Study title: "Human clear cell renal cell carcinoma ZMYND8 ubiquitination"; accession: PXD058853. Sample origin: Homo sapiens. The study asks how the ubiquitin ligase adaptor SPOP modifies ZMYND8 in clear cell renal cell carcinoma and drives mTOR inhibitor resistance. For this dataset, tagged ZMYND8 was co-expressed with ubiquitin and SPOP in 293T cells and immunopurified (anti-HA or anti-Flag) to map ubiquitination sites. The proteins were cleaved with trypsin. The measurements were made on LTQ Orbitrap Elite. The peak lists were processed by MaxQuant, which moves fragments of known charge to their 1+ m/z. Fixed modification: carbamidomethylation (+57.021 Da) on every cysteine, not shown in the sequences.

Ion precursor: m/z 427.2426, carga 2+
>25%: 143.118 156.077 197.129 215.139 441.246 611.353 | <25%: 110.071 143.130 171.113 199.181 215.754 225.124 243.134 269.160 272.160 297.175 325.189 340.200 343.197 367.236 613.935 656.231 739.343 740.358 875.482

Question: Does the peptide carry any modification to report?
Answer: No, none to report.

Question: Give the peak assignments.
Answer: 156.077 (y1) | 441.246 (y4) | 611.353 (y6) | 215.139 (a2) | 143.118 (LG-28 internal) | 269.160 (y2) | 225.124 (b2-18) | 110.071 (imm. H) | 340.200 (y3) | 343.197 (GITA internal) | 297.175 (y6-18^2) | 243.134 (b2) | 171.113 (LG internal) | 272.160 (a3)

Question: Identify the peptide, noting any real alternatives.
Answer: ELGITALH, firm, 99%

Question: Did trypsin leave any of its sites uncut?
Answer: No.

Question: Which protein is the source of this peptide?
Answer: Small ribosomal subunit protein uS11 (RPS14, P62263), residues 87 to 94.

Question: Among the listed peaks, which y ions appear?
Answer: y1, y2, y3, y4 and y6.

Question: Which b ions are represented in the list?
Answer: b2.